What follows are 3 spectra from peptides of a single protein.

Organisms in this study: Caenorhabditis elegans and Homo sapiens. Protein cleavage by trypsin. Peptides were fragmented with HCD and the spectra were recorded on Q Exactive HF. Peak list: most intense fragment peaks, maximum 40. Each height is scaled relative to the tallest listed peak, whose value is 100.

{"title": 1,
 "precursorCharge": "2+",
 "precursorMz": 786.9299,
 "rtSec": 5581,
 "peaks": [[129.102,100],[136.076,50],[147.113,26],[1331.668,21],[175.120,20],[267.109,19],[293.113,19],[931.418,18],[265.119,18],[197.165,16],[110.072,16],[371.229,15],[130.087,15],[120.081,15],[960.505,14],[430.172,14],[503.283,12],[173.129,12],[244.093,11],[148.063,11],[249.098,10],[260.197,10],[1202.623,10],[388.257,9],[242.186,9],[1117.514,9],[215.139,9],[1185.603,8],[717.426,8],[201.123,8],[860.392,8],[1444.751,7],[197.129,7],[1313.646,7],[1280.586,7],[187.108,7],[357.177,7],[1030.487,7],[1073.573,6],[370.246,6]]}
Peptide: KIEELNETIDQLK (prob. 99%)
Annotation: 129.10 = y1-H2O, 147.11 = y1, 1331.67 = y11, 371.23 = b3, 130.09 = y1-NH3, 960.51 = y8, 503.28 = y4, 260.20 = y2, 1202.62 = y10, 388.26 = y3, 242.19 = b2, 1185.60 = b10, 1444.75 = y12, 1313.65 = b11, 357.18 = ELN internal, 1073.57 = y9, 370.25 = y3-H2O

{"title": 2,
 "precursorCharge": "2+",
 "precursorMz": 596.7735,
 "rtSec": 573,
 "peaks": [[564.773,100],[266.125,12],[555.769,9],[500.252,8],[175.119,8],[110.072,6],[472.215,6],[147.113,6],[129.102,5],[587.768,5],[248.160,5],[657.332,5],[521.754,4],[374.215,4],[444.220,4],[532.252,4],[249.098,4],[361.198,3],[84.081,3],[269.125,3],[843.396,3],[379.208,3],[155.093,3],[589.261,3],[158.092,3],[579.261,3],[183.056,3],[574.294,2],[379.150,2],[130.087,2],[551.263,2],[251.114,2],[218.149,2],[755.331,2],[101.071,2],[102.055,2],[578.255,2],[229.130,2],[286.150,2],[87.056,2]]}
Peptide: ERADM[Oxidation]AEQAR (prob. 99%)
Annotation: 564.77 = parent-CH4SO^2+, 500.25 = y9-CH4SO^2+, 175.12 = y1, 472.22 = b4, 587.77 = parent-H2O^2+, 657.33 = y6-CH4SO, 374.22 = y3, 444.22 = a4, 532.25 = y9^2+, 269.13 = b2-NH3, 843.40 = y8-CH4SO, 158.09 = y1-NH3, 574.29 = y5, 755.33 = b7-CH4SO, 101.07 = immonium Q, 102.06 = a1, 229.13 = y2-NH3, 286.15 = b2

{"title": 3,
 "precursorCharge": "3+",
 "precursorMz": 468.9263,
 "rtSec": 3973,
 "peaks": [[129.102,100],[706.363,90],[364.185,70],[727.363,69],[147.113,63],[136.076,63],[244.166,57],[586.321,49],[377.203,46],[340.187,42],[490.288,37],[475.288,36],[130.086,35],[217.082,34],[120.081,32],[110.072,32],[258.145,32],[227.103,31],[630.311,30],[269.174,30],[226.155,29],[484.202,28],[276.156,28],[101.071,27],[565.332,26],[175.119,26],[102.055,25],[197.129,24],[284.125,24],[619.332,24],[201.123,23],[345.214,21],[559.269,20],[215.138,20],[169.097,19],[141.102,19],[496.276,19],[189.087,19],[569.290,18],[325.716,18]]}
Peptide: KIESQISELTEK (prob. 99%)
Annotation: 129.10 = y1-H2O, 706.36 = y6, 147.11 = y1, 586.32 = b5, 377.20 = y3, 490.29 = y4, 130.09 = y1-NH3, 258.15 = y2-H2O, 276.16 = y2, 101.07 = immonium Q, 102.06 = immonium E, 619.33 = y5, 569.29 = b5-NH3

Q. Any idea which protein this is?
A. Non-muscle myosin heavy chain II (nmy-2, Q22869, Caenorhabditis elegans).